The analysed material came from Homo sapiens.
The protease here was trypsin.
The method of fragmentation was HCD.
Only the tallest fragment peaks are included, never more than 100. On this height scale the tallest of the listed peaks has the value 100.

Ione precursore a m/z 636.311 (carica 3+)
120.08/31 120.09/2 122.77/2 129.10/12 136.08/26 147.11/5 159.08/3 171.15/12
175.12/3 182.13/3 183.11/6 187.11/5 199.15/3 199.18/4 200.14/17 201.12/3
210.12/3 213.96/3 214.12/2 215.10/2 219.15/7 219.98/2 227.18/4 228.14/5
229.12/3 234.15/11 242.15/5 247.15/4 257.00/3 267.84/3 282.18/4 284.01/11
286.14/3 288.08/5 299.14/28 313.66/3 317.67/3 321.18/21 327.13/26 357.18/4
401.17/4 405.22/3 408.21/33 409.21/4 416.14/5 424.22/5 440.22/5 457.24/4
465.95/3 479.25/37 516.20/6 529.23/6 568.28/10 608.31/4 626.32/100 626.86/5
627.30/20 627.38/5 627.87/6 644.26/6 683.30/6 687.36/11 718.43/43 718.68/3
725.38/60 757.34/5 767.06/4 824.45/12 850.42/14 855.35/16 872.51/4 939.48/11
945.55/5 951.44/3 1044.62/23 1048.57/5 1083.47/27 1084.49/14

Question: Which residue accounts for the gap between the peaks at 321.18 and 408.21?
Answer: The difference is 87.03, which corresponds to serine (S), residue mass 87.03.

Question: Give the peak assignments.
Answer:
- 120.08: imm F
- 129.10: y1-H2O
- 136.08: imm Y
- 147.11: y1
- 159.08: AS internal
- 171.15: VV-CO internal
- 187.11: DV-CO internal
- 199.15: VV internal
- 201.12: DL-CO internal
- 215.10: DV internal
- 219.15: VF-CO internal
- 229.12: DL internal
- 234.15: y2
- 242.15: LQ internal
- 247.15: VF internal
- 286.14: GDL internal
- 288.08: DGD internal
- 299.14: a2
- 313.66: y6 2+
- 321.18: y3
- 327.13: b2
- 357.18: LQD internal
- 405.22: YLQ internal
- 408.21: y4
- 416.14: QDGD internal
- 440.22: b3
- 479.25: y5
- 568.28: b4
- 608.31: y6-H2O
- 626.32: y6
- 683.30: b5
- 725.38: y7
- 824.45: y8
- 855.35: b7
- 939.48: y9
- 1083.47: b9

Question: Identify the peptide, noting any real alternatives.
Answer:
1) YYLQDGDLDVVFASSSK (prob. 99%)